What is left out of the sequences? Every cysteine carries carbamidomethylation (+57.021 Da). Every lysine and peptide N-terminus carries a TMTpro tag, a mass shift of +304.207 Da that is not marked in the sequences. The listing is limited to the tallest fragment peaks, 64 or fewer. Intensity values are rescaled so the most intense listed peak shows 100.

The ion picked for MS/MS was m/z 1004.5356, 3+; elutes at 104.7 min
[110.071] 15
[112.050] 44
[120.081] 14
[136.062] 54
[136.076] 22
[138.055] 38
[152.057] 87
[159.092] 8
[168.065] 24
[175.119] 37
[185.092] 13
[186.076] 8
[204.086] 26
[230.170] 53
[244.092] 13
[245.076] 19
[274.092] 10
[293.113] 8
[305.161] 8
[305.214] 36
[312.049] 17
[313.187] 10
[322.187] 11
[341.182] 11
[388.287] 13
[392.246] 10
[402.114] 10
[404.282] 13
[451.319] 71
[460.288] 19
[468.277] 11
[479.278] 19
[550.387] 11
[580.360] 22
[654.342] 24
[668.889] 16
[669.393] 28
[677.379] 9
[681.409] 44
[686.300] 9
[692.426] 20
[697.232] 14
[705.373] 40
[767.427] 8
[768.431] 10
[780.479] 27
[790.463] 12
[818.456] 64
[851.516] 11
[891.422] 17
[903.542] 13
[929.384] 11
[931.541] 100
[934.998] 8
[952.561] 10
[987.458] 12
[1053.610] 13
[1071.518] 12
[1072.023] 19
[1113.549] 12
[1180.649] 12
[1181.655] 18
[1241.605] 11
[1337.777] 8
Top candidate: SSPELLPSGVTDENEVTTAVTEK, secure
Mods: only the fixed ones
Chemical formula: C117[13C]14H217N27[15N]4O48
Error: +0.2 ppm
Intensity explained: 37%
Species: Homo sapiens
Neutral mass: 3010.585 Da
Annotated peaks:
305.214 whole tag
341.182 internal PSGV
392.246 b(1)
451.319 y(1)
479.278 b(2)
580.360 y(2)
677.379 a(4)
681.409 y(3)
705.373 b(4)
780.479 y(4)
790.463 a(5)
818.456 b(5)
851.516 y(5)
903.542 a(6)
931.541 b(6)
952.561 y(6)
1053.610 y(7)

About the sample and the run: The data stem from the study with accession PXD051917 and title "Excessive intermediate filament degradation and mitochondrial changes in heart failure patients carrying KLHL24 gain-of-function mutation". Material from Homo sapiens was analysed. Proteolytic enzyme: trypsin. The instrument in this experiment was Orbitrap Exploris 480; ions were fragmented by HCD.